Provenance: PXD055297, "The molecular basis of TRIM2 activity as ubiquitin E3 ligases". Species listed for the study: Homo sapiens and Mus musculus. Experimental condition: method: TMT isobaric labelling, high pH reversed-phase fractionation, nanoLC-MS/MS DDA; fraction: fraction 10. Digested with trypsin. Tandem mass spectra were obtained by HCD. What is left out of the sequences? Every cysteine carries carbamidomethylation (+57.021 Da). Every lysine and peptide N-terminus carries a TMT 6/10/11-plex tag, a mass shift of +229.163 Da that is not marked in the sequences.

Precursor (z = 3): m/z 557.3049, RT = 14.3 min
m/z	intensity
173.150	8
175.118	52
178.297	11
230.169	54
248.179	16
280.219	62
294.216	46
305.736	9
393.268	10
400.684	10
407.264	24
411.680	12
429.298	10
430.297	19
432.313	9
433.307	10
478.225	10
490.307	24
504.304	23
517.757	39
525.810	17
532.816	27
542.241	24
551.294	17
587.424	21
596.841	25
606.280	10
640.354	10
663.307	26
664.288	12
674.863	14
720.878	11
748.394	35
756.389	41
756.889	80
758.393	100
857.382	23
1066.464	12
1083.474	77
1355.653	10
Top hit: KPEGHGQSSER
Est. probability: 99%
Chemical formula: C64[13C]8H118N20[15N]2O23 | Calculated mass: 1668.8949 Da | Matched intensity: 50% | Bond coverage: 8 of 10 | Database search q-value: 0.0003 | Termini: one end was not made by the enzyme | Order not fixed by the main ion series: P2-E3, S9-E10
Explained peaks: [(175.118, "y1"), (230.169, "whole tag"), (294.216, "b1^2"), (400.684, "y7^2"), (407.264, "b3^2"), (478.225, "y4"), (504.304, "b5^2"), (532.816, "b6^2"), (542.241, "y10^2"), (551.294, "precursor-H2O^3"), (587.424, "b1"), (596.841, "b7^2"), (606.280, "y5"), (640.354, "b8^2"), (663.307, "y6"), (674.863, "b9-H2O^2"), (748.394, "b10^2"), (857.382, "y8"), (1083.474, "y10")]